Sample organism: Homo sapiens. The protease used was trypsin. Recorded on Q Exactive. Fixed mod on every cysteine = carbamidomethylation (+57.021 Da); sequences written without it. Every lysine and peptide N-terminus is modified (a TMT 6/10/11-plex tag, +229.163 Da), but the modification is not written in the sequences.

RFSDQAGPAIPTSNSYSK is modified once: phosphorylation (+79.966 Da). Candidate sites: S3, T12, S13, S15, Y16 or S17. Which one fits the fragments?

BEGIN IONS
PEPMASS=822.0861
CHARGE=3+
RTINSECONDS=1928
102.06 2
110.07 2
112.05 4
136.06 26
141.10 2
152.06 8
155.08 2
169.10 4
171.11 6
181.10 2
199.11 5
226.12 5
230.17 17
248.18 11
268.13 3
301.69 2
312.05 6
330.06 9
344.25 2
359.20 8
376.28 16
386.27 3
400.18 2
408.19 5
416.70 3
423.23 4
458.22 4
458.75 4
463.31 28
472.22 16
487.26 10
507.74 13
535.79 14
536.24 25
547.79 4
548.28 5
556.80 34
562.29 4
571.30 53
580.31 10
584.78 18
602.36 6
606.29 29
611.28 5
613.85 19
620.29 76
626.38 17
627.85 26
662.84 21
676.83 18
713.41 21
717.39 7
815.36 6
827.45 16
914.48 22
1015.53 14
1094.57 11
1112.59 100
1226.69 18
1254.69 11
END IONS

The signal assigned to y8++ at 556.80, b9++ at 620.29 and y8 at 1112.59 is compatible with S3 and not with T12. A modification at S3 accounts for y8++ at 556.80, b9++ at 620.29 and y8 at 1112.59, whereas one at S13 does not. S3, not S15, is consistent with y8++ at 556.80, b9++ at 620.29 and y8 at 1112.59. It is on S3, making the peptide RFS[+79.9663]DQAGPAIPTSNSYSK.

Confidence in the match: 99%
Fragment assignments: 1112.59 -> y8, 620.29 -> b9++, 571.30 -> b9-H3PO4++, 556.80 -> y8++, 463.31 -> y2, 627.85 -> b10-H3PO4++, 536.24 -> b7++, 914.48 -> y6, 713.41 -> y4, 676.83 -> b10++, 584.78 -> b8++, 626.38 -> y3, 230.17 -> whole tag, 827.45 -> y5, 472.22 -> b5++, 376.28 -> y1, 535.79 -> b8-H3PO4++, 1015.53 -> y7, 507.74 -> b6++, 1254.69 -> b10-H3PO4, 1094.57 -> y8-H2O, 487.26 -> b7-H3PO4++, 359.20 -> b4-H3PO4++, 717.39 -> b4-H3PO4, 815.36 -> b4, 171.11 -> internal PT-CO, 602.36 -> b3-H3PO4, 199.11 -> internal PT, 611.28 -> b9-H2O++, 408.19 -> b4++, 548.28 -> y8-NH3++, 226.12 -> internal AGP, 458.75 -> b6-H3PO4++, 169.10 -> internal PA, 423.23 -> b5-H3PO4++, 547.79 -> y8-H2O++, 386.27 -> b1, 155.08 -> internal GP, 400.18 -> internal PTSN, 141.10 -> internal PA-CO, 301.69 -> b3-H3PO4++, 181.10 -> internal PT-H2O